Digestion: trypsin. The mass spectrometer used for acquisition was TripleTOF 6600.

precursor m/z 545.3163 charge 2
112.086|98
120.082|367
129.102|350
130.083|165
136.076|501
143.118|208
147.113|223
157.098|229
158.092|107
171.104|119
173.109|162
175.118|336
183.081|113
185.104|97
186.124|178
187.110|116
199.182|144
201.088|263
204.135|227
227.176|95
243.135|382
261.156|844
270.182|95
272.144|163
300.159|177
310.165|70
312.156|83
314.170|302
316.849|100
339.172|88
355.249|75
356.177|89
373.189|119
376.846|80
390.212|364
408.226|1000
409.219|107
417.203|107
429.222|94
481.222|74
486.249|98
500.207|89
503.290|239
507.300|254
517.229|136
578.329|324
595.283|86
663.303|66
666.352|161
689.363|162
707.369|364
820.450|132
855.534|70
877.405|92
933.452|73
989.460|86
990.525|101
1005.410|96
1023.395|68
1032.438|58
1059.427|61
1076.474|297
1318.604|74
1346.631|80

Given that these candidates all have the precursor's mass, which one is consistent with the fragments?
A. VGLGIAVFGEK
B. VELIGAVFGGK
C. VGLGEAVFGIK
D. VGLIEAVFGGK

D
b and y ion matches: 4 for A, 6 for B, 4 for C and 10 for D.

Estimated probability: 99%
Fragment assignments:
- 408.226: y4
- 261.156: y3
- 120.082: immonium F
- 390.212: y4-H2O
- 707.369: y7
- 129.102: a2
- 578.329: y6
- 314.170: IEA internal
- 507.300: y5
- 157.098: b2
- 204.135: y2
- 147.113: y1
- 186.124: y2-H2O
- 300.159: EAV internal
- 689.363: y7-H2O
- 820.450: y8
- 187.110: y2-NH3
- 270.182: b3